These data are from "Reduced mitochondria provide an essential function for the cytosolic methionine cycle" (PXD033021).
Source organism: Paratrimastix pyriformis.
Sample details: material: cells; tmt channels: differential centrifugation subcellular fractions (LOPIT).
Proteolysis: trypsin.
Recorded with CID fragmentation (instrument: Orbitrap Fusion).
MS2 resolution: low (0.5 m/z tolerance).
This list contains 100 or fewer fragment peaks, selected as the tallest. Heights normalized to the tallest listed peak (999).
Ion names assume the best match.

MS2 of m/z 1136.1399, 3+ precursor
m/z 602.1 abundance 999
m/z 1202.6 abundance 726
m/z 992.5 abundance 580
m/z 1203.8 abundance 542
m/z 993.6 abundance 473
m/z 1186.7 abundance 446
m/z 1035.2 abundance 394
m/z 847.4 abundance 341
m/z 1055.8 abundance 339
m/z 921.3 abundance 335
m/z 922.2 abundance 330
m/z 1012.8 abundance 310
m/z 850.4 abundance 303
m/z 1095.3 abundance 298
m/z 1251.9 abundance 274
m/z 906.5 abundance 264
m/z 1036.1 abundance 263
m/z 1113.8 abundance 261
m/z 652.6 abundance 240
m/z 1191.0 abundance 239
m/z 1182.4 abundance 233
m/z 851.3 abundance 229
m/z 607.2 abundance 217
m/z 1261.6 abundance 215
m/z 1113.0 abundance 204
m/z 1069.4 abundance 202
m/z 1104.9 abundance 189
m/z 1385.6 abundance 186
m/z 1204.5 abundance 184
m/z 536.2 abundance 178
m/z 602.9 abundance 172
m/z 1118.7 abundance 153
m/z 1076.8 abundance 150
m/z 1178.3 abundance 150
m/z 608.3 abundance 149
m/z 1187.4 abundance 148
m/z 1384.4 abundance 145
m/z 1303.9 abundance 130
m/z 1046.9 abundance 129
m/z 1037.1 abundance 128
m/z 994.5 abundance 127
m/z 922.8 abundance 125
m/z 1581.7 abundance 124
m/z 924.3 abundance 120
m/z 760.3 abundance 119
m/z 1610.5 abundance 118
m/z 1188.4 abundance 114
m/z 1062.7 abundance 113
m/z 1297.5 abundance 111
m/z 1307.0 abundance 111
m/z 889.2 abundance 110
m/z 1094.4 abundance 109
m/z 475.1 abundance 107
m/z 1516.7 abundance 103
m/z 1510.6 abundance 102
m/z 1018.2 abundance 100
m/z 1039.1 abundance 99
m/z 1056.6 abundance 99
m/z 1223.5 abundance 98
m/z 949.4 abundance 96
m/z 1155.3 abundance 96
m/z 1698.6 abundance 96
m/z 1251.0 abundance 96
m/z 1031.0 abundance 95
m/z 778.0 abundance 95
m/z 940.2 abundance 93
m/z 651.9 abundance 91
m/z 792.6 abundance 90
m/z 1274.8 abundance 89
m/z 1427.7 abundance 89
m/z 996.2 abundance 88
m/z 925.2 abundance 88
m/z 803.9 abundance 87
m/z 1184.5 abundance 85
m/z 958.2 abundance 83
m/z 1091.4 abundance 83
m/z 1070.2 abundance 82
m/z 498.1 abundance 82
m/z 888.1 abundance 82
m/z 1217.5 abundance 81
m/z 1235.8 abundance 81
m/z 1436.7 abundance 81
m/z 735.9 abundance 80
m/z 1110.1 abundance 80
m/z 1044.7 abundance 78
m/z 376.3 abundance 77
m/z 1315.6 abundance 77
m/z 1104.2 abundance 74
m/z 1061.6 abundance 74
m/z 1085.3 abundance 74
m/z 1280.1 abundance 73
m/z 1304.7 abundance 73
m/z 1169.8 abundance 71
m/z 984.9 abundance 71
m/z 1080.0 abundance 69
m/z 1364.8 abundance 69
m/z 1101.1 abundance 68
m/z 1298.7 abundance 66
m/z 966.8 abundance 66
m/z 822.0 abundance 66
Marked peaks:
y1 376.3
y2 536.2
y9²⁺ 602.1
y3 607.2
y10²⁺ 652.6
b6-H2O or y12²⁺ 760.3
b6 778.0
y14²⁺ 847.4
y5 850.4
b7-NH3 889.2
y6 921.3
y16²⁺ 940.2
y7 992.5
b8-NH3 1018.2
b8 1035.2
b8 isotope 1036.1
y19²⁺ 1055.8
y20²⁺ 1113.0
b9 1182.4
y9-H2O 1184.5
y21²⁺ 1186.7
y9 1202.6
y9 isotope 1203.8
y22²⁺ 1251.0
b10 1297.5
b10 isotope 1298.7
b11 1384.4
Proposed sequence: [+42.0106]-M[+15.9949]EDDDNQEFDSGSADSSNTTPIAANEAC[+57.0215]K[+229.1629]
Confidence in the match: firm
Alternative assignments: -
Modified residues: acetylation on the N-terminus, oxidation on M1, carbamidomethylation on C28 and a TMT 6/10/11-plex tag on K29
Cleavages seen: 16 of 28
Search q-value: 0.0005
Neutral mass: 3405.398 Da
Order not shown by the fragments: M1-N6, G12-S13, A14-D15, S16-T19, P21-I22, N25-E26